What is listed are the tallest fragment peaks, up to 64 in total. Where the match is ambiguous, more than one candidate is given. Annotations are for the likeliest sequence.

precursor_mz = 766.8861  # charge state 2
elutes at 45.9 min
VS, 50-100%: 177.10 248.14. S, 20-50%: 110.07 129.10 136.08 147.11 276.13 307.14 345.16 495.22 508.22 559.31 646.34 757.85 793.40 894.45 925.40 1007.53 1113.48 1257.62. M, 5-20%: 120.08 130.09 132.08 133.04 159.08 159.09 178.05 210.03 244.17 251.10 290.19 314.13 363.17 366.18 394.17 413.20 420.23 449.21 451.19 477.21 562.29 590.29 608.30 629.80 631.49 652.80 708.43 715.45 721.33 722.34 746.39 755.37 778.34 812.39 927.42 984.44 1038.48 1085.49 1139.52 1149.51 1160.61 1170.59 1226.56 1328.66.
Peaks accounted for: 147.11 is y1, 559.31 is y5, 646.34 is y6, 793.40 is y7, 894.45 is y8, 1007.53 is y9, 1170.59 is y10, 1257.62 is y11, 1328.66 is y12, 276.13 is b2, 363.17 is b3, 129.10 is y1-H2O, 130.09 is y1-NH3, 345.16 is b3-H2O, 508.22 is b4-H2O, 722.34 is b6-H2O, 177.10 is a1, 248.14 is a2, 159.08 is internal AS, 251.10 is internal SY, 314.13 is internal PSE, 413.20 is internal PSEV, 120.08 is immonium F, 136.08 is immonium Y
Proposed sequence: (cam)-FASYLTFSPSEVK, 80%
Measured neutral mass: 1531.758 Da

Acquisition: Sample source (organism): Mus musculus. The peptides come from proteins digested with trypsin. The fragmentation method was HCD, and the measurements were made on Orbitrap Eclipse.